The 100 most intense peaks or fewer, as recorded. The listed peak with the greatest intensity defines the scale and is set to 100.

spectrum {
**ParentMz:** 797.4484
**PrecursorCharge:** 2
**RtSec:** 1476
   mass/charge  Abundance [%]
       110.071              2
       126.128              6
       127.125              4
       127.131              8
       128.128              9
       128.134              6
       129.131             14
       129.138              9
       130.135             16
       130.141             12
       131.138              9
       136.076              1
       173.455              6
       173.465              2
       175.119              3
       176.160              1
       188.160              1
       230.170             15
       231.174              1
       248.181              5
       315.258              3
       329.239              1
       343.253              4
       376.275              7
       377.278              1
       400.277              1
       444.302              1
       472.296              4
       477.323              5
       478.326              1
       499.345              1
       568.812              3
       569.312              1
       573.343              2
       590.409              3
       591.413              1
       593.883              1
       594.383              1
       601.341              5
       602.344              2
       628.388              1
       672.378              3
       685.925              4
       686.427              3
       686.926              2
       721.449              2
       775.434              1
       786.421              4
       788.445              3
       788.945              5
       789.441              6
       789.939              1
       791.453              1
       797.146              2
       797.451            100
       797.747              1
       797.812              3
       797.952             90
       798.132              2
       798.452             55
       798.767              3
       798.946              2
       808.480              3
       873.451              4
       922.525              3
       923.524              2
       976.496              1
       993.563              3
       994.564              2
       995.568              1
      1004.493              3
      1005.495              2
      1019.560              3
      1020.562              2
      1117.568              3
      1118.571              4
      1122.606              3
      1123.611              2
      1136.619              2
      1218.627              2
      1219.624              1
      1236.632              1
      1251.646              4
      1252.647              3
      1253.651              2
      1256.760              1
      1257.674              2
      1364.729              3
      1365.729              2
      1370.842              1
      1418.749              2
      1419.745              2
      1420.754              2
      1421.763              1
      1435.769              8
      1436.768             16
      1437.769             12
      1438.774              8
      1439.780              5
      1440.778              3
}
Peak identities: 376.275 y1; 477.323 y2; 590.409 y3; 721.449 y4; 808.480 y5; 922.525 y6; 993.563 y7; 1122.606 y8; 1251.646 y9; 343.253 b1; 472.296 b2; 601.341 b3; 672.378 b4; 786.421 b5; 873.451 b6; 1004.493 b7; 1117.568 b8; 1218.627 b9; 791.453 y5-NH3; 315.258 a1; 444.302 a2; 573.343 a3; 976.496 a7; 788.445 p-H2O++; 788.945 p-NH3++; 797.451 p++; 230.170 cleaved tag; 126.128 tag reporter; 127.125 tag reporter; 127.131 tag reporter; 128.128 tag reporter; 128.134 tag reporter; 129.131 tag reporter; 129.138 tag reporter; 130.135 tag reporter; 130.141 tag reporter; 131.138 tag reporter; 231.174 cleaved tag M+1; 377.278 y1 M+1; 478.326 y2 M+1; 591.413 y3 M+1; 602.344 b3 M+1; 789.441 p-NH3++ M+1; 789.939 p-NH3++ M+2; 797.952 p++ M+1; 798.452 p++ M+2; 923.524 y6 M+1; 994.564 y7 M+1; 995.568 y7 M+2; 1005.495 b7 M+1; 1118.571 b8 M+1; 1123.611 y8 M+1; 1219.624 b9 M+1; 1252.647 y9 M+1; 1253.651 y9 M+2
Sequence: (tmt)-LEEANSMLTK(tmt) (0.99)
Formula: C63[13C]8H122N14[15N]2O22S; Calculated monoisotopic mass: 1592.8849 Da; Matched intensity: 78%; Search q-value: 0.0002; Protein: Rho-associated protein kinase 1 (ROCK1, Q13464); Protein's organism: Homo sapiens; Order taken from the database: none

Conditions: Material from Homo sapiens was analysed. The sample: material: sperm from semen; clinical group: normal. Protease for the digest: trypsin. The fragmentation method was HCD, and the measurements were made on Orbitrap Fusion.